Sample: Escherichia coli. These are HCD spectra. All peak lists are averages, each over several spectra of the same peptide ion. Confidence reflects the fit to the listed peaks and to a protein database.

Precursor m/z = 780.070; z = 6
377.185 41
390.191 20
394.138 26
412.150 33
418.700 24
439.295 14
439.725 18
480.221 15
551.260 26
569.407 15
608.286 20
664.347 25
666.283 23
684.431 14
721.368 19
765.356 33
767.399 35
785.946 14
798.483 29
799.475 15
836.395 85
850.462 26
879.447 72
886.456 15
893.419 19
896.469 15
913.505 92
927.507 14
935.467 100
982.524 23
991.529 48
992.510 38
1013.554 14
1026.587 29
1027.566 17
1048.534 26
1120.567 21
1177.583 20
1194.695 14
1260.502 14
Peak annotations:
ion	m/z
b5	551.260
b6 +I	664.347
b7(2+) +D	390.191
b8(2+) +V	439.725
b9 +L	991.529
b10 +E	1120.567
b11 +G	1177.583
b24(3+)	886.456
Sequence: LGEHNIDVLEGNEQFINAAKIITHPNFNGNTLDNDIMLIKLS
Est. probability: 60%